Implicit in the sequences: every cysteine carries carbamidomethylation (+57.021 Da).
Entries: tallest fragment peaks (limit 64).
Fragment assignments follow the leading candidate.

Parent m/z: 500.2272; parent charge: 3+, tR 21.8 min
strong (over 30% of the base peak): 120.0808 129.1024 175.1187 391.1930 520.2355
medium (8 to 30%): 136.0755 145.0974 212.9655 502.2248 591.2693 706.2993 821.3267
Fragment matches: 175.1187 y1 +R; 391.1930 y3 +SE; 520.2355 y4 +E; 591.2693 y5 +A; 706.2993 y6 +D; 821.3267 y7 +D; 502.2248 y4-H2O; 145.0974 a2; 120.0808 immonium F
Assignment: ATKETFDDAESER - firm
PTMs: none
Calculated monoisotopic mass: 1497.6583 Da
Precursor error: +1.0 ppm
Explained intensity: 80%
Bonds covered: 6 of 12
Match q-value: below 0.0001

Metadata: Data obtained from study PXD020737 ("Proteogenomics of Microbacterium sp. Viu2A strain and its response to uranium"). The sample originates from Microbacterium sp. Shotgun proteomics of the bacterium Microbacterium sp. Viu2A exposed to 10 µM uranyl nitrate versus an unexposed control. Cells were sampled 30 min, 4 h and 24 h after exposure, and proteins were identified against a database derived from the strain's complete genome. Protein cleavage by trypsin. The mass spectrometer was Q Exactive HF.